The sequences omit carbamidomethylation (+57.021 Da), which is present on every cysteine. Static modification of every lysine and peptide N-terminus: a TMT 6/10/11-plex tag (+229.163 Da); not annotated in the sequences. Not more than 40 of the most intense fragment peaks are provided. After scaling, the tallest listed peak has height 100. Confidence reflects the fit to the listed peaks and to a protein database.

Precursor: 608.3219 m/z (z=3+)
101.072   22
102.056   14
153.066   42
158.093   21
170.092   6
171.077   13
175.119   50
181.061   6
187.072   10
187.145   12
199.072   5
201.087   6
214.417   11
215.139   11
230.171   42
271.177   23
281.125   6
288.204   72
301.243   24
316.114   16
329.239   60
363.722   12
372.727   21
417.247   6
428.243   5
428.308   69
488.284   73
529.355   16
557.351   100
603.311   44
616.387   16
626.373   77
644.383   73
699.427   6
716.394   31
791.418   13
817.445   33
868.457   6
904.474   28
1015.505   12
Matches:
1) VVESM[+15.9949]QSTLDAEIR (firm)
Mods: oxidation on M5; Elemental formula: C73[13C]4H132N19[15N]O28S; Calculated mass: 1821.9345 Da; Error: +5.1 ppm; Share of listed intensity explained: 87%; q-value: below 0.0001; Order not shown by the fragments: none
Matched peaks:
101.072	immonium Q
102.056	immonium E
158.093	y1-NH3
175.119	y1
187.072	int DA
187.145	int TL-CO
201.087	int AE
215.139	int TL
230.171	tag ion
271.177	y2-NH3
288.204	y2
301.243	a1
316.114	int DAE
329.239	b1
417.247	y3
428.308	b2
488.284	y4
529.355	a3
557.351	b3
603.311	y5
616.387	a4
626.373	b4-H2O
644.383	b4
716.394	y6
791.418	b5
817.445	y7
904.474	y8
1015.505	y9-NH3

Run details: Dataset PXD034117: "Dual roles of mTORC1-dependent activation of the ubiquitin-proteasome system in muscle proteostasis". The analysed material came from Mus musculus. Proteomics of mouse muscle with chronic mTORC1 stimulation through muscle-specific Tsc1 deletion, with or without PKB/Akt stimulation, compared with controls. The study tests how mTORC1 drives ubiquitin-proteasome system stimulation and muscle atrophy. Recorded for this sample: material: skeletal muscle. Protein digestion was performed with trypsin. Run on Q Exactive HF.